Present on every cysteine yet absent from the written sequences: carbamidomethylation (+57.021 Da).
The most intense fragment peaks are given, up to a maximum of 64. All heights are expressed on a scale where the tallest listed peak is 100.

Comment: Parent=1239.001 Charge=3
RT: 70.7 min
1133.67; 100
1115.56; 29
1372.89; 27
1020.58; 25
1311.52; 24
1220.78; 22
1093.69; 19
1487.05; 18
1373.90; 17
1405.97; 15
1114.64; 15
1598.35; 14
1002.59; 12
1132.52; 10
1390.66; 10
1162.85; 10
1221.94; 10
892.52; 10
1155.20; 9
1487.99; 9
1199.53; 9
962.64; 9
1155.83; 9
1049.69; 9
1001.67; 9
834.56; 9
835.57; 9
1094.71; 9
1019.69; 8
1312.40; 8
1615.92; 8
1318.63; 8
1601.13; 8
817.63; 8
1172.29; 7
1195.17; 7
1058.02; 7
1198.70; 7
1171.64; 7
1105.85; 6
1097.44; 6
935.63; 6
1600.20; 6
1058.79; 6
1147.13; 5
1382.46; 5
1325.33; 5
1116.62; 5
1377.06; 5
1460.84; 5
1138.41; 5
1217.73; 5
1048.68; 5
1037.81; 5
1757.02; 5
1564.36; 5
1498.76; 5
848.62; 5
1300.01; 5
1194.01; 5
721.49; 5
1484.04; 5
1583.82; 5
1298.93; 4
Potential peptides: {"LEELGVHAIMPGASPIGSGQGILNPLNLSFIIEQAK as its M+1 isotope": 0.45, "LEELGVHAIMPGASPIGSGQGILN[+0.9840]PLNLSFIIEQAK": 0.20, "LEELGVHAIMPGASPIGSGQGILNPLN[+0.9840]LSFIIEQAK": 0.15, "something unlisted": 0.20}
Protein: Thiazole synthase (thiG, O31618)
Residues: 143-178
Measured neutral mass: 3713.981 Da (M+1 peak)
Peak assignments (best match): 1372.89 -> y12, 1311.52 -> y26^2, 1093.69 -> b10, 1487.05 -> y13, 1373.90 -> y12 isotope, 1405.97 -> b14, 1114.64 -> b23^2, 1390.66 -> b28^2, 1162.85 -> y10 or b24-18^2, 1155.20 -> y22^2, 1487.99 -> y13 isotope, 962.64 -> b9, 1001.67 -> b21^2, 1094.71 -> b10 isotope, 1615.92 -> b16, 1198.70 -> y23^2, 1105.85 -> b23-18^2, 935.63 -> y8, 1377.06 -> y27^2, 1048.68 -> y9, 848.62 -> y7

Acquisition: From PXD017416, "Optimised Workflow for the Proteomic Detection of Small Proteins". Species: Bacillus subtilis subsp. subtilis str. 168. The sample: strain: 168 trp+; material: cells (intracellular proteins); extract: Lys-C digest; method: LTQ Orbitrap Elite, CID. MS/MS fragmentation: CID. Fragment m/z values are accurate only to about 0.5.